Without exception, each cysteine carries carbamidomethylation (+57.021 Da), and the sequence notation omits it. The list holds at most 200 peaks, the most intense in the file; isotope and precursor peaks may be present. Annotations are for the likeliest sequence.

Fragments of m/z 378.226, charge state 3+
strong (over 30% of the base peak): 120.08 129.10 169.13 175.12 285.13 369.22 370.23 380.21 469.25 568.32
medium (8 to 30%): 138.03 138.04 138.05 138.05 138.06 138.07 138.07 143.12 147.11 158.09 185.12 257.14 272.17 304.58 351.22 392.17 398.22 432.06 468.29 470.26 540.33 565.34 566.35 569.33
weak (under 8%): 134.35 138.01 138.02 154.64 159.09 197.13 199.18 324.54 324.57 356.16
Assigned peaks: 175.12 -> y(1) | 272.17 -> y(2) | 369.22 -> y(3) | 185.12 -> y(3)++ | 468.29 -> y(4) | 565.34 -> y(5) | 285.13 -> b(2) | 398.22 -> b(3) | 469.25 -> b(4) | 568.32 -> b(5) | 158.09 -> y(1)-NH3 | 351.22 -> y(3)-H2O | 380.21 -> b(3)-H2O | 257.14 -> a(2) | 540.33 -> a(5) | 169.13 -> int(VP-CO) | 197.13 -> int(VP) | 120.08 -> Imm-F | 370.23 -> y(3) isotope | 470.26 -> b(4) isotope | 566.35 -> y(5) isotope | 569.33 -> b(5) isotope
Proposed sequence: HFLAVPVPPR (high)
PTMs: none
Chemical formula: C55H85N15O11
Theoretical neutral mass: 1131.6553 Da
Measured neutral mass: 1131.656 Da
Residues whose order the peaks leave open: H1-F2

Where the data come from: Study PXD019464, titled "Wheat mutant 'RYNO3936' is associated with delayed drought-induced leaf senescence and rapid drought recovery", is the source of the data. The sample was obtained from Triticum aestivum. The sample: material: leaf. Digestion: trypsin. The instrument used was Orbitrap Fusion.